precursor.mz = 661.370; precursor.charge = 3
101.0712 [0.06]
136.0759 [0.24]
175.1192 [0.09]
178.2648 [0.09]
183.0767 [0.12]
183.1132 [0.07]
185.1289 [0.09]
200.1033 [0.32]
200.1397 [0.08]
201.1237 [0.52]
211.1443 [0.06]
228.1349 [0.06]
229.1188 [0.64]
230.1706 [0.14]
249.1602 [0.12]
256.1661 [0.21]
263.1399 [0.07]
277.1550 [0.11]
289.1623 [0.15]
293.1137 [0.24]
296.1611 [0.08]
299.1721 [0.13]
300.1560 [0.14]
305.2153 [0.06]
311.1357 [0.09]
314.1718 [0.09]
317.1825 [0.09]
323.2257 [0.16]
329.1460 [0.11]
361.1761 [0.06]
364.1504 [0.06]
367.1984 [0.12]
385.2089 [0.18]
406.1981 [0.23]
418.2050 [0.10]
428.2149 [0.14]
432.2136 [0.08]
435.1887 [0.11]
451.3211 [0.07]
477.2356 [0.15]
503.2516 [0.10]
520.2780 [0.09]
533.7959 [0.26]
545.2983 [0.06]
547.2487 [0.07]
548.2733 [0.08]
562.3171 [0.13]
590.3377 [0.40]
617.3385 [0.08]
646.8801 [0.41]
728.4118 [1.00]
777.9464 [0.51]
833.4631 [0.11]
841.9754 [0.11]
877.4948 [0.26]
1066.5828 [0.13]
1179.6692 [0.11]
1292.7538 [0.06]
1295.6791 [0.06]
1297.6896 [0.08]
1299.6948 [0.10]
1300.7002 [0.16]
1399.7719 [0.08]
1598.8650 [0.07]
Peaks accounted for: 175.1192 [y1], 289.1623 [y3], 418.2050 [y4], 547.2487 [y5], 1066.5828 [y7], 533.7959 [y7++], 1179.6692 [y8], 590.3377 [y8++], 1292.7538 [y9], 646.8801 [y9++], 728.4118 [y10++], 777.9464 [y11++], 841.9754 [y12++], 877.4948 [y13++], 229.1188 [b2], 300.1560 [b3], 428.2149 [b4], 833.4631 [y12-NH3++], 201.1237 [a2], 200.1033 [int(AQ)], 200.1397 [int(QV-CO)], 228.1349 [int(QV)], 249.1602 [int(YI-CO)], 263.1399 [int(VY)], 277.1550 [int(YI)], 299.1721 [int(AQV)], 311.1357 [int(EAQ-H2O)], 329.1460 [int(EAQ)], 101.0712 [immonium Q], 136.0759 [immonium Y], 305.2153 [cleaved tag]
Candidate: VEAQVYILSK[+304.2071]EEGGR
Assignment confidence: 99%
Modified residues: a TMTpro tag on K10; Chemical formula: C81[13C]7H145N21[15N]2O28; Calculated monoisotopic mass: 1981.0805 Da; Backbone bonds with an ion: 11 of 14; Order taken from the database: V1-E2, S9-K10

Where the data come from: The sample was obtained from Mus musculus. The sample: material: heart. Digested with trypsin. Acquisition details: instrument Orbitrap Fusion Lumos, fragmentation HCD.